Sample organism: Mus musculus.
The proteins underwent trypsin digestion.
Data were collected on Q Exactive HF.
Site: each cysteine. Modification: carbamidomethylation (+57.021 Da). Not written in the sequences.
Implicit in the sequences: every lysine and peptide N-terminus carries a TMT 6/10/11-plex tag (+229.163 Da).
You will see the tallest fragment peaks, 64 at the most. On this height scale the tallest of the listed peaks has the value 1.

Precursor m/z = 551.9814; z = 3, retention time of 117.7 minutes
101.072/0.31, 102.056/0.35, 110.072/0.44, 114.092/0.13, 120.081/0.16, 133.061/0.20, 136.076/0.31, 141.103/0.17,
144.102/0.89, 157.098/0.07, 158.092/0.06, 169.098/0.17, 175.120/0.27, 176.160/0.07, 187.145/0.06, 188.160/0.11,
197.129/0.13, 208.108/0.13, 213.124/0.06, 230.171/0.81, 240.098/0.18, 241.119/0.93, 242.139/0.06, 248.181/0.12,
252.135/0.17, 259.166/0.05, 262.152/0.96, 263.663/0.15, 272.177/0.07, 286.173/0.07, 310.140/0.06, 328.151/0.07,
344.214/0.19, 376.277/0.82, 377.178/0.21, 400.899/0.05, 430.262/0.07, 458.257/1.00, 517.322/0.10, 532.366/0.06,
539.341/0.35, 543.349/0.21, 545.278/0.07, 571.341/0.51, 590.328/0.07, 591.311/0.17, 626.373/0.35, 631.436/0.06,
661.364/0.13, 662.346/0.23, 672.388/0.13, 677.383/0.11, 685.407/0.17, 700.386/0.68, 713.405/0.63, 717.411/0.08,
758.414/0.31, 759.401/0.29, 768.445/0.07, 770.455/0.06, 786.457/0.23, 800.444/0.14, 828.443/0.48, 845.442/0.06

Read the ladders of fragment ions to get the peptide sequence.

The neutral mass calculated from the precursor m/z 551.9814 and charge 3+ is 1652.922 Da.

Starting from water plus a proton (19.018), the y series reads from the C-terminus:
y1 376.277: +357.259 = K(+229.16)
y2 539.341: +163.064 = Y
y3 626.373: +87.032 = S
y4 713.405: +87.032 = S
What remains between the final y ion and the whole peptide (MH+)? 940.52 = a stretch that the mass alone does not identify

b fragments, read from the N-terminus, starting with one proton (1.007):
b1 344.214: +343.207 = N with the terminal +229.16
b2 458.257: +114.043 = N
b3 571.341: +113.084 = L/I
b4 700.386: +129.045 = E
b5 828.443: +128.057 = Q

Across the two ladders, b 828.443 to the complement of y 713.405: 113.09 = L/I

NNIEQISSYK, calculated mass 1652.914 Da, is the peptide that was matched. The steps do not tell L from I, so the letters chosen there are not shown by the ladders.

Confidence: 0.99
Fragment assignments:
- b2, 458.26
- y1, 376.28
- tag ion, 230.17
- b4, 700.39
- y4, 713.41
- b3, 571.34
- b5, 828.44
- y3, 626.37
- y2, 539.34
- immonium E, 102.06
- immonium Y, 136.08
- immonium Q, 101.07
- a3, 543.35
- b1, 344.21
- a5, 800.44
- a4, 672.39
- a2, 430.26
- y8-NH3²⁺, 590.33